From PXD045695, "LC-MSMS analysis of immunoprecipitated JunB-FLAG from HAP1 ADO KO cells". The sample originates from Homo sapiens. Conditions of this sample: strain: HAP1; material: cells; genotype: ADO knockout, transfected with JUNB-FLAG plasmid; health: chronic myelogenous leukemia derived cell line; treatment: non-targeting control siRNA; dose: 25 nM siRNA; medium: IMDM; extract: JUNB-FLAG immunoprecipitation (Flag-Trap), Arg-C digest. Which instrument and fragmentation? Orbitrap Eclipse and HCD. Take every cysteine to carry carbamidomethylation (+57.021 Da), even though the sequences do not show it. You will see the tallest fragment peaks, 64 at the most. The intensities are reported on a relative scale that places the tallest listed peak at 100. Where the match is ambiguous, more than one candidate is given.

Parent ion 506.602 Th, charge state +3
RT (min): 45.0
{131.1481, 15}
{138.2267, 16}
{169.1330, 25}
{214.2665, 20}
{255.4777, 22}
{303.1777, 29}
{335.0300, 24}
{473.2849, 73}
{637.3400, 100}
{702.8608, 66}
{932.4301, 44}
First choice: IMCRLEELGLAGR
Confidence in the match: good, 90%
Other contenders: none found
Modified residues: only the fixed ones; Elemental formula: C63H112N20O19S2; Matched intensity: 72%; Cleavages seen: 5 of 12; Protein match: Protein deacetylase HDAC6 (HDAC6, Q9UBN7); Neutral mass: 1516.784 Da; Order not fixed by the main ion series: C3-E7, G9-L10, A11-R13
Peak identities:
y11^2: 637.3400
y5: 473.2849
y12^2: 702.8608
b7: 932.4301
y3: 303.1777